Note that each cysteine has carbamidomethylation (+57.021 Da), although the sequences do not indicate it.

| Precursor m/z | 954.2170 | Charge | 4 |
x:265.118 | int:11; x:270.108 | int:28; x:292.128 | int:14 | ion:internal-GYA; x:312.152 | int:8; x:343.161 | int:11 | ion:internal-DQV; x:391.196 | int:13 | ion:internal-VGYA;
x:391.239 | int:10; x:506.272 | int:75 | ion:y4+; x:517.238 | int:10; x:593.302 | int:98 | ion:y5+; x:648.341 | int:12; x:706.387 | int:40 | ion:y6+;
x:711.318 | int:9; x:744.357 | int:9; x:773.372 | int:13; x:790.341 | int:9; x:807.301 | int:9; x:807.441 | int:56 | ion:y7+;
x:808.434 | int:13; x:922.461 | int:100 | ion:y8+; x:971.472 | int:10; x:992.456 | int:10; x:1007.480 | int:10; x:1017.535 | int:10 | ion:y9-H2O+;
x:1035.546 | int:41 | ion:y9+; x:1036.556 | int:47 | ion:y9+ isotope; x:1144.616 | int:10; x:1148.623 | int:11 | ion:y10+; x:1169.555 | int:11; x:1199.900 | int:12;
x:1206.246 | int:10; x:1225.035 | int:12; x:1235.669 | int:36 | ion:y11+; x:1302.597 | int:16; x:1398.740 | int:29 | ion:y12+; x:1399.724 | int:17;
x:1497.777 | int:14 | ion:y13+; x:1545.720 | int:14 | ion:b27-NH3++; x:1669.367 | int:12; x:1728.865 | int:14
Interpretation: VVGYAFDQVDDHLQTPYHETVYSLLDTLSPAYR via the M+1 peak
ID confidence: 85%
PTMs: none | Elemental formula: C174H254N42O55 | Theoretical neutral mass: 3811.8370 Da | Backbone bonds with an ion: 10 of 32 | Measured neutral mass: 3812.839 Da (M+1 peak)

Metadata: The sample analysed here came from Homo sapiens. Proteolysis was carried out with trypsin. Fragmentation = HCD.